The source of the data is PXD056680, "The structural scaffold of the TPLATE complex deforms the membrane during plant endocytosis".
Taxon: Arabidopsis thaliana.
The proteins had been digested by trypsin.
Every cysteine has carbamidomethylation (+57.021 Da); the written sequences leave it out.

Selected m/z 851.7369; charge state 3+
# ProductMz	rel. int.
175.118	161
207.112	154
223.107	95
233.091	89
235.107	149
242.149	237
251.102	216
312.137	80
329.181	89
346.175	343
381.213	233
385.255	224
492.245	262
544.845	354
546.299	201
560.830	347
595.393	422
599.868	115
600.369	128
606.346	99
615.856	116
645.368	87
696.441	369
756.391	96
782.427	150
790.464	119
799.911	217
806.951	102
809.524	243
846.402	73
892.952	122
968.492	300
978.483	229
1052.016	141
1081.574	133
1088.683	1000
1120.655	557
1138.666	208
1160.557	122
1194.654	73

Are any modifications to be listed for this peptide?
No modification to report.

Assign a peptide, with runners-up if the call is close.
#1 YASEFGNWSTSELLGEHVGGSAVR | 99%

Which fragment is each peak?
{"y1": 175.118, "a2": 207.112, "b2": 235.107, "y6": 546.299, "y7": 645.368, "y15++": 756.391, "y8": 782.427, "y16++": 799.911, "y17++": 892.952, "y10": 968.492, "y19++": 978.483, "y20++": 1052.016, "y11": 1081.574, "y12": 1194.654}

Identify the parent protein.
(thale cress) hypothetical protein (AT9943_LOCUS14584, A0A7G2F0P1), residues 1438 to 1461 (not unique: other genes encoding it, 4).